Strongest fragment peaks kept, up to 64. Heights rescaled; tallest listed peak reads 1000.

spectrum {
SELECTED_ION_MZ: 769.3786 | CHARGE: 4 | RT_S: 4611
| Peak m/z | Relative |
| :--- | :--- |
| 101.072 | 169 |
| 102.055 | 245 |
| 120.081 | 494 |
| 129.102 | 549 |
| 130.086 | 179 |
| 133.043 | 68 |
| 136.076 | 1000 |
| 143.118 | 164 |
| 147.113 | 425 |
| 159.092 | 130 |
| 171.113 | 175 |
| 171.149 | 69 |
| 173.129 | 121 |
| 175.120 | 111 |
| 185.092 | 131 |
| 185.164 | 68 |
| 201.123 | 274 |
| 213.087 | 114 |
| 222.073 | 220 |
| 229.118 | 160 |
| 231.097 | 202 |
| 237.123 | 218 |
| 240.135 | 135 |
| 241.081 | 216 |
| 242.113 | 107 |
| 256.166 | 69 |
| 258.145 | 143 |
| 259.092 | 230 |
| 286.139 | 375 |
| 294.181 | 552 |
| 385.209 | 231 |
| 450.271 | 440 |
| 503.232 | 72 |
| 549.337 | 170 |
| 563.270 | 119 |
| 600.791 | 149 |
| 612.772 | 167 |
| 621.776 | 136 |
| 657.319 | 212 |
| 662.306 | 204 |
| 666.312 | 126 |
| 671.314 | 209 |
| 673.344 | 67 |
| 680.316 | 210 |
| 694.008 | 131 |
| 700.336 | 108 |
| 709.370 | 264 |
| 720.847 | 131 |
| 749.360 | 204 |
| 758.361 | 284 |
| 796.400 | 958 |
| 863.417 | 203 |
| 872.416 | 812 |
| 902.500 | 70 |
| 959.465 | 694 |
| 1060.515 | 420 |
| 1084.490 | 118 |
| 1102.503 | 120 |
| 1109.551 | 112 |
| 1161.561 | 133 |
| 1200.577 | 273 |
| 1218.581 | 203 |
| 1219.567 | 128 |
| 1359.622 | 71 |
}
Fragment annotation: 147.113: y1 +K | 294.181: y2 +F | 450.271: y4 +GV | 549.337: y5 +V | 709.370: y6 +C(+57.02) | 796.400: y7 +S | 959.465: y8 +Y | 1060.515: y9 +T | 1161.561: y10 +T | 1218.581: y11 +G | 259.092: b2 +EE | 1359.622: b12 | 680.316: b12++ | 758.361: b14++ +VG | 872.416: b16++ +ID | 129.102: y1-H2O | 130.086: y1-NH3 | 1200.577: y11-H2O | 600.791: y11-H2O++ | 241.081: b2-H2O | 621.776: b11-H2O++ | 671.314: b12-H2O++ | 720.847: b13-H2O++ | 749.360: b14-H2O++ | 863.417: b16-H2O++ | 102.055: a1 | 231.097: a2 | 143.118: GI-CO internal | 171.113: GI internal | 173.129: TV-CO internal | 201.123: TV internal | 229.118: ID internal | 240.135: KE-H2O internal | 256.166: VVG internal | 258.145: KE internal | 286.139: GID internal | 385.209: VGID internal | 120.081: immonium F | 133.043: immonium C(cam) | 136.076: immonium Y
Ranking: {"EEEDKKEDVGTVVGIDLGTTYSC(+57.02)VGVFK": 0.99}
Mods: carbamidomethylation on C23; Molecular formula: C133H212N32O49S; Theoretical neutral mass: 3073.4802 Da; Matched intensity: 79%; Source protein: Endoplasmic reticulum chaperone BiP (HSPA5, P11021); Neutral mass: 3073.485 Da

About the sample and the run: This sample is of Homo sapiens origin. Sample details: material: liver tissue; method: LC-MS/MS, Q Exactive HF. Precursors were fragmented using HCD.